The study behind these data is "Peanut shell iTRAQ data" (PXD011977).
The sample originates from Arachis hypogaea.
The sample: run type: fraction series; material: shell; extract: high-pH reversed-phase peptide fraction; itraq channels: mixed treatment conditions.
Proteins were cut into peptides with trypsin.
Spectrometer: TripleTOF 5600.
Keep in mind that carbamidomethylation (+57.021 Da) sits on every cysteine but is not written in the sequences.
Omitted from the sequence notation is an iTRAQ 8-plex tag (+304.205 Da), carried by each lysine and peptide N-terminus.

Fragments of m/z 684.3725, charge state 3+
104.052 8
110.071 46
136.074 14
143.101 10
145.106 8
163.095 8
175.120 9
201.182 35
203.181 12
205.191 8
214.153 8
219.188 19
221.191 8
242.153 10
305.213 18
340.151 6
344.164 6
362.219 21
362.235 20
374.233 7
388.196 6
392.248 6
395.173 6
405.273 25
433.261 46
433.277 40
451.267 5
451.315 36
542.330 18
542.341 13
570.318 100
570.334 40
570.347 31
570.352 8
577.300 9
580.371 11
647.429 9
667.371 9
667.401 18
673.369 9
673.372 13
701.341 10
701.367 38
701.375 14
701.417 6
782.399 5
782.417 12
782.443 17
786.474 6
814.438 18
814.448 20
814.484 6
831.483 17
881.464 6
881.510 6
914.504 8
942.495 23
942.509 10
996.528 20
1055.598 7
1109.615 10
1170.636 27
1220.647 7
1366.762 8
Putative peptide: GAHMLQIDVDSEK (0.99)
Precursor error: -1.1 ppm
Intensity explained: 45%
Residues whose order the peaks leave open: none
Matched peaks: 110.071: imm H | 570.334: b3 | 433.277: b2 | 701.367: b4 | 451.315: y1 | 1170.636: b8 | 405.273: a2 | 996.528: y6 | 362.235: b1 | 814.448: b5 | 542.330: a3 | 305.213: whole tag | 667.401: y3 | 782.417: y4 | 580.371: y2 | 242.153: int. LQ | 942.509: b6 | 1109.615: y7 | 667.371: y9-17^2+ | 577.300: b8-17^2+ | 104.052: imm M | 1055.598: b7 | 1220.647: y8-17 | 881.510: y5